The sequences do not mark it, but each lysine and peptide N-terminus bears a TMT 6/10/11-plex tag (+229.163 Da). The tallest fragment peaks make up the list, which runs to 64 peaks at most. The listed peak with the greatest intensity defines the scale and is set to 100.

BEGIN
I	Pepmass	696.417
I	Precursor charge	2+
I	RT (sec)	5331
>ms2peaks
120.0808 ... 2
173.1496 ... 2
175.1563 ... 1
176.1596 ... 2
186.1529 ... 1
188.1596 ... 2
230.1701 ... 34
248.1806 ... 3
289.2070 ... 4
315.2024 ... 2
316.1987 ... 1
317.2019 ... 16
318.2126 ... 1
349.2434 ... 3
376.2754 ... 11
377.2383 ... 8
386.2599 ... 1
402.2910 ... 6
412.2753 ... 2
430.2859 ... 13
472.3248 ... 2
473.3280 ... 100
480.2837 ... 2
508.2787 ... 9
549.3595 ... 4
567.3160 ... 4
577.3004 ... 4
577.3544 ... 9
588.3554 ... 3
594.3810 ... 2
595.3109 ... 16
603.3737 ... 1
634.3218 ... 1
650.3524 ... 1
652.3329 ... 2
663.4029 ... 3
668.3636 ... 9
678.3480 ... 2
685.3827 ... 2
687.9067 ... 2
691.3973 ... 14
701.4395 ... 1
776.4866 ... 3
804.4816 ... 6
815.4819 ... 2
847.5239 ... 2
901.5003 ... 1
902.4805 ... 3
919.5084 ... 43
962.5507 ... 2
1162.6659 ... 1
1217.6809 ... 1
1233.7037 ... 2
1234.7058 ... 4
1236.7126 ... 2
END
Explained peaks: 376.2754 (y1+ +K); 473.3280 (y2+ +P); 588.3554 (y3+ +D); 701.4395 (y4+ +L); 815.4819 (y5+ +N); 962.5507 (y6+ +F); 317.2019 (b1+ +S); 430.2859 (b2+ +L); 577.3544 (b3+ +F); 691.3973 (b4+ +N); 804.4816 (b5+ +L); 919.5084 (b6+ +D); 412.2753 (b2-H2O+); 901.5003 (b6-H2O+); 902.4805 (b6-NH3+); 289.2070 (a1+); 402.2910 (a2+); 549.3595 (a3+); 663.4029 (a4+); 776.4866 (a5+); 687.9067 (precursor-NH3++); 120.0808 (F immonium); 230.1701 (tag ion)
Best match: SLFNLDPK (confidence 0.99)
Formula: C59[13C]8H108N12[15N]2O17 | Bond coverage: 7 of 7 | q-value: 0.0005 | From protein: GH14572p (Gbp2, Q7K533) | Residues: 433-440 | Species: Drosophila melanogaster | Observed mass: 1390.819 Da | Residues the ladder does not order: none

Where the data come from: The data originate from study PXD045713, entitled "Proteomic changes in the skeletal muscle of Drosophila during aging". Biological source: Drosophila melanogaster. Sample details: run type: fraction series; strain: w1118; material: thorax (skeletal muscle), male; mixed conditions: age 1 week and 8 weeks; fraction: 8. The proteins underwent trypsin digestion. Fragment spectra were generated by HCD and measured on Orbitrap Fusion.